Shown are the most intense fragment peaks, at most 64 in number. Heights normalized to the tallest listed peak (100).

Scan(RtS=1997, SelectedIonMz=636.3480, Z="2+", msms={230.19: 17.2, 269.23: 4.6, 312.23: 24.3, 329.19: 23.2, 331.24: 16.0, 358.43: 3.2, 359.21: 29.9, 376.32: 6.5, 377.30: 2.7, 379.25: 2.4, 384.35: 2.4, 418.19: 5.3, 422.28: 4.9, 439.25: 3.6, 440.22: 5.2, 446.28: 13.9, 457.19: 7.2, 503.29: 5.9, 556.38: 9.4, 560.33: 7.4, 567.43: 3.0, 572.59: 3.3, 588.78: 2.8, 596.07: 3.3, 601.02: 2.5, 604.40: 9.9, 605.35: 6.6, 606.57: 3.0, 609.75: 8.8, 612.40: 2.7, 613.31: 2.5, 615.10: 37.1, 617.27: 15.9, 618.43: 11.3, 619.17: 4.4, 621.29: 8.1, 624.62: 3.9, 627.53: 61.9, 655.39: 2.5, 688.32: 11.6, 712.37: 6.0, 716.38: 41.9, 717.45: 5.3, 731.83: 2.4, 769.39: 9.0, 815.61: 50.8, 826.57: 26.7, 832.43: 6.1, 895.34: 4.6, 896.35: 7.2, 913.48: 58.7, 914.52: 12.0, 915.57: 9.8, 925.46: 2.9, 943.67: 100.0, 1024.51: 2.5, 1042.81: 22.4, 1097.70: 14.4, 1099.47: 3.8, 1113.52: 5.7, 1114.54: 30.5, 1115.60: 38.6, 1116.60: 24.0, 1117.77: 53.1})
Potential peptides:
1. (+229.16)-ESGGGVVQPGR (prob. 99%)
Modified residues: a TMT 6/10/11-plex tag on the N-terminus
Molecular formula: C50[13C]4H91N16[15N]O18
Calculated monoisotopic mass: 1270.6833 Da
Error: -1.4 ppm
Share of listed intensity explained: 59%
Backbone bonds with an ion: 9 of 10
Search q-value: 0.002
Annotation: 943.67: b8 | 627.53: precursor-H2O²⁺ | 913.48: y10 | 815.61: b7 | 716.38: b6 | 359.21: b1 | 826.57: y9 | 312.23: y3-NH3 | 329.19: y3 | 331.24: a1 | 617.27: b5 | 1097.70: b10 | 446.28: b2 | 914.52: y10 M+1 | 556.38: y5 | 769.39: y8 | 560.33: b4 | 712.37: y7 | 503.29: b3 | 717.45: b6 M+1 | 418.19: a2 | 440.22: y4-NH3 | 439.25: y4-H2O | 925.46: b8-H2O | 655.39: y6

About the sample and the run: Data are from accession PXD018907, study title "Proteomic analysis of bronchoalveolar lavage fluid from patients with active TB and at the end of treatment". Origin (species): Homo sapiens. Conditions of this sample: material: bronchoalveolar lavage fluid supernatant; mixed groups: active TB pretreatment and end of treatment in one TMT set; extract: albumin and IgG depleted, C18 StageTip fractionated peptides; fraction: fraction 2. Cleaved with trypsin. The measurements used Orbitrap Fusion Lumos as the mass spectrometer and CID for fragmentation. Expect fragment mass errors of up to 0.5 m/z.